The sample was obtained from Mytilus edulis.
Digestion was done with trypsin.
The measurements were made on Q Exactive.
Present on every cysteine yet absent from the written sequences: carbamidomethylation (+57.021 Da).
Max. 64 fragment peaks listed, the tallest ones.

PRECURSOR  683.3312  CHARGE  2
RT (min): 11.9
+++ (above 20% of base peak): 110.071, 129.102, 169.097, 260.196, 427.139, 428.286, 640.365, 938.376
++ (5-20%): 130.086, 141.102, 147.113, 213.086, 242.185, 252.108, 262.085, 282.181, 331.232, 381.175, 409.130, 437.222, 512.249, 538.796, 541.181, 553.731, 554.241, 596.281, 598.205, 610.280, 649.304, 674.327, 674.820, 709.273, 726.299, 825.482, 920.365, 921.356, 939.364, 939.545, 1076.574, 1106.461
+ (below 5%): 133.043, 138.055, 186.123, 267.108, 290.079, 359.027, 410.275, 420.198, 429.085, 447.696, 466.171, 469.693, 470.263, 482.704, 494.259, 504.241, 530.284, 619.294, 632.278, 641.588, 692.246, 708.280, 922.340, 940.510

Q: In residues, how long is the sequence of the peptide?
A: Its length is 12 residues.

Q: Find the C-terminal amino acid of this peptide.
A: That is lysine (K).

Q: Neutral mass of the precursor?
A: It is 1364.648 Da, since (m/z − 1.00728) × 2 gives that value.

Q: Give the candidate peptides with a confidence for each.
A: CEHNGKPDPALK
Posterior probability: 99%

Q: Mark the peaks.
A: 110.071 is imm(H), 129.102 is y1-H2O, 130.086 is y1-NH3, 133.043 is a1, 141.102 is internal-PA-CO, 147.113 is y1, 169.097 is internal-PA, 186.123 is internal-GK, 213.086 is internal-PD, 242.185 is y2-H2O, 252.108 is internal-HN, 260.196 is y2, 262.085 is a2, 267.108 is internal-EH, 282.181 is internal-PAL, 290.079 is b2, 331.232 is y3, 381.175 is internal-PDPA, 409.130 is b3-H2O, 410.275 is y4-H2O, 427.139 is b3, 428.286 is y4, 437.222 is internal-HNGK, 469.693 is b8++, 470.263 is y9++, 494.259 is internal-PDPAL, 530.284 is y10-NH3++, 538.796 is y10++, 541.181 is b4, 553.731 is b10++, 598.205 is b5, 610.280 is b11++, 640.365 is y6, 674.327 is parent-H2O++, 674.820 is parent-NH3++, 708.280 is b6-H2O, 709.273 is b6-NH3, 726.299 is b6, 825.482 is y8, 920.365 is b8-H2O, 921.356 is b8-NH3, 938.376 is b8, 1076.574 is y10, 1106.461 is b10

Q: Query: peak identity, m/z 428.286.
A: Identity of m/z 428.286: y4 - the last 4 residues (PALK), charge 1+.

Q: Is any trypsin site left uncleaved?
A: None were missed.